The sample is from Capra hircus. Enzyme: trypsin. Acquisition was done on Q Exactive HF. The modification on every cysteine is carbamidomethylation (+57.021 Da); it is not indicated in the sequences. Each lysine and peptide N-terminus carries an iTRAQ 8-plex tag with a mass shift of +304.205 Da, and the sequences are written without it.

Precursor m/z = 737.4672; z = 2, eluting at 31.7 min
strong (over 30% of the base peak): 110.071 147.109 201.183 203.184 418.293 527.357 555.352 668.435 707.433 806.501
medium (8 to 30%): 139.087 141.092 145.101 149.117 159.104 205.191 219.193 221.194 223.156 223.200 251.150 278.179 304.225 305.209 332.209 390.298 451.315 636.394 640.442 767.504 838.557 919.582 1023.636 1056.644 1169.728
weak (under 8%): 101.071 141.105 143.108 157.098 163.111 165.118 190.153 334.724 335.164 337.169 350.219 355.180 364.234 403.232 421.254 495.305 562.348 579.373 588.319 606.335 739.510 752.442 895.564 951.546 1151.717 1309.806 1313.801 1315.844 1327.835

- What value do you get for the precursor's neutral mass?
  Subtract 1.00728 from the m/z and multiply the result by 2: 1472.920 Da.

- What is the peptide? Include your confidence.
  - LHIVAGQK - 99%

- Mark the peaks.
  451.32 y1 +K, 579.37 y2 +Q, 636.39 y3 +G, 707.43 y4 +A, 806.50 y5 +V, 919.58 y6 +I, 1056.64 y7 +H, 418.29 b1 +L, 555.35 b2 +H, 668.44 b3 +I, 767.50 b4 +V, 895.56 b6 +AG, 562.35 y2-NH3, 390.30 a1, 527.36 a2, 640.44 a3, 739.51 a4, 223.16 internal HI-CO, 251.15 internal HI, 350.22 internal HIV, 421.25 internal HIVA, 101.07 imm Q, 110.07 imm H, 305.21 cleaved tag

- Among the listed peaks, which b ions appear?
  b1, b2, b3, b4 and b6.